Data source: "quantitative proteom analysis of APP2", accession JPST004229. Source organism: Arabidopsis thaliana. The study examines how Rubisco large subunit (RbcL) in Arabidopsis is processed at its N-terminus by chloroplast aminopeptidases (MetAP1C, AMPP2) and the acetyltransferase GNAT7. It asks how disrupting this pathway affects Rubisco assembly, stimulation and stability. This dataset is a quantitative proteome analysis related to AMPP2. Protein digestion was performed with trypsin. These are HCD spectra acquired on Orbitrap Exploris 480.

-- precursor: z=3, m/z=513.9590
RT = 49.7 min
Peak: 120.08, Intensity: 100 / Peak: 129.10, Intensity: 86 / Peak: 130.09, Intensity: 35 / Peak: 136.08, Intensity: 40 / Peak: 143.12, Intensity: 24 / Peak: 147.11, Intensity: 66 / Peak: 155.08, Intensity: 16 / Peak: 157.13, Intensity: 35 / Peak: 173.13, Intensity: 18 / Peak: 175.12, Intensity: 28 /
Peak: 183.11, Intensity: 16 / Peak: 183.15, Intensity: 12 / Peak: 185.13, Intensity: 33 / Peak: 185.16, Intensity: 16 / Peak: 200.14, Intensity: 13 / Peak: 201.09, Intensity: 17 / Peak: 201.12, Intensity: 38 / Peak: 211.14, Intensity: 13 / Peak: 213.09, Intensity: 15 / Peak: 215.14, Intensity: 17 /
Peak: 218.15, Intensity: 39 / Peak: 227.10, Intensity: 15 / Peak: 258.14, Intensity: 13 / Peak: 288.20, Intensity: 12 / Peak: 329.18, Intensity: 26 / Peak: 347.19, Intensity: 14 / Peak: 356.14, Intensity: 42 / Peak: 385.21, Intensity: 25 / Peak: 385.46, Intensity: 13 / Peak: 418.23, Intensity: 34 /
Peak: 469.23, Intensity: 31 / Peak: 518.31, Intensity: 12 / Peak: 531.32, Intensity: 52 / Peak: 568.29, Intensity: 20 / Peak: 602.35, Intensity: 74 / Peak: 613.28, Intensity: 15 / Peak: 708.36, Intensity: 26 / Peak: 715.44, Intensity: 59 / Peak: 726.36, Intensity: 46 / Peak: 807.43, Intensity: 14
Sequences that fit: {"EKPEELVLALAEAK": "firm"}
PTMs: none
Formula: C69H118N16O23
Monoisotopic mass: 1538.8556 Da
Error: -0.3 ppm
Intensity explained: 71%
Bond coverage: 10 of 13
Order not shown by the fragments: E1-K2, P3-E5
Peaks accounted for:
147.11	y1
218.15	y2
347.19	y3
418.23	y4
531.32	y5
602.35	y6
715.44	y7
258.14	b2
613.28	b5
726.36	b6
129.10	y1-H2O
130.09	y1-NH3
200.14	y2-H2O
201.12	y2-NH3
329.18	y3-H2O
708.36	b6-H2O
807.43	b7-H2O
157.13	LA-CO internal
185.13	LA internal
201.09	AE internal
227.10	PE internal
356.14	PEE internal
385.21	ALAE internal
469.23	PEEL internal
568.29	PEELV internal